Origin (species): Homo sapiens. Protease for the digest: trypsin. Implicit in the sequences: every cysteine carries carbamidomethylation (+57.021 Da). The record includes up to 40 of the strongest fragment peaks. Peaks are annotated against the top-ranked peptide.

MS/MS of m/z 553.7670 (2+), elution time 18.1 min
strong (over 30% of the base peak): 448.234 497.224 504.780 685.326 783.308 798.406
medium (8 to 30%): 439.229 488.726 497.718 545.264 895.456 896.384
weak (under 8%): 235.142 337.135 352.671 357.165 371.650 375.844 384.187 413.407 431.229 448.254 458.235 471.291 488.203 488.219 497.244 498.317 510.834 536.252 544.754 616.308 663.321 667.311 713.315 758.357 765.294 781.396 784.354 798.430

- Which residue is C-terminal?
  That is lysine (K).

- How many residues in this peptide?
  Number of residues: 10.

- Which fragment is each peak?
  458.235: y4, 545.264: y5 +S, 616.308: y6 +A, 783.308: y7 +S[Phospho], 896.384: y8 +I, 497.224: y9 2+ +P, 685.326: y7-H3PO4, 765.294: y7-H2O, 798.406: y8-H3PO4, 895.456: y9-H3PO4, 448.234: y9-H3PO4 2+, 488.219: y9-H2O 2+, 504.780: prec-H3PO4 2+, 544.754: prec-H2O 2+

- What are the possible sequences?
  {"LPIS[Phospho]ASHSSK": "98%"}

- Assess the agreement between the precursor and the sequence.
  Error +2.3 ppm vs. calculated m/z 553.7657.